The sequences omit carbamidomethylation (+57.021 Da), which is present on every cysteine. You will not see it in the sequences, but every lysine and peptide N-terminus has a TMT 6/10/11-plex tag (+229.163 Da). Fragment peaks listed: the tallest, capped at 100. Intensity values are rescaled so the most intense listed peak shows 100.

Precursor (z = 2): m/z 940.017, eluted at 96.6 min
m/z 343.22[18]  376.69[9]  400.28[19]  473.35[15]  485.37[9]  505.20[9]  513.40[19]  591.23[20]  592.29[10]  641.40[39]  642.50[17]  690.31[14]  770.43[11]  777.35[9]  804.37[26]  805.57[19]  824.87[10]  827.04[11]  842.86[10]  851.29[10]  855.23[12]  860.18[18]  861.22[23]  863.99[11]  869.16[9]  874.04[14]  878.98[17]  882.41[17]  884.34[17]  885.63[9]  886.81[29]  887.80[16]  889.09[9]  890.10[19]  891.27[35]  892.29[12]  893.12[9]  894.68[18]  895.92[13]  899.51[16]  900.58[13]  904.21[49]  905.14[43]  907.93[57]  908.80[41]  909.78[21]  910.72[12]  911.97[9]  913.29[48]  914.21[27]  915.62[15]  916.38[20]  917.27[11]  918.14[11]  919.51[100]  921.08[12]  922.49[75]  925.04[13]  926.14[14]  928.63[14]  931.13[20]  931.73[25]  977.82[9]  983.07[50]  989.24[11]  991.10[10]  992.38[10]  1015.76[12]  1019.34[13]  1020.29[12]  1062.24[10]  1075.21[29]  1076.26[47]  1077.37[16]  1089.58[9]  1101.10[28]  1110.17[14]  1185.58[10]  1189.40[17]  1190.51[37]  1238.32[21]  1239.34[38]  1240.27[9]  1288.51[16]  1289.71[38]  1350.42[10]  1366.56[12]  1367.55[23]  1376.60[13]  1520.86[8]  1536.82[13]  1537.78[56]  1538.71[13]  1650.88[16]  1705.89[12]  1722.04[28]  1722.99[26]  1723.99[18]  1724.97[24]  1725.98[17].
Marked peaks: 1076.26 b8, 641.40 b4, 891.27 b6, 1075.21 y11, 804.37 b5, 1238.32 y12, 591.23 y6, 931.13 parent-18(2+), 343.22 b1, 860.18 y9, 642.50 b4 isotope, 1189.40 b9, 1077.37 b8 isotope, 1288.51 b10, 690.31 y7, 1019.34 b7, 1366.56 y13, 892.29 b6 isotope, 592.29 y6 isotope
Suggested sequence: LGLQYSQGLVSGSNAR (secure)
Formula: C78[13C]4H136N23[15N]O26
Calculated mass: 1878.0162 Da
Share of listed intensity explained: 20%
Cleavages seen: 9 of 15
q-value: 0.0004
Organism: Homo sapiens
Neutral mass: 1878.019 Da
Order not shown by the fragments: G2-L3, S11-R16

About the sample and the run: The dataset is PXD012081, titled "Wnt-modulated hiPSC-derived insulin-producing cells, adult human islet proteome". The sample analysed here came from Homo sapiens. Conditions of this sample: run type: fraction series; material: hiPSC-derived pancreatic endocrine cells and adult pancreatic islets (mixed in TMT pool); extract: basic pH reversed-phase peptide fraction. Digestion was done with trypsin. Mass spectrometer Orbitrap Fusion, fragmentation CID. The fragment scans are low resolution (about ±0.5 m/z).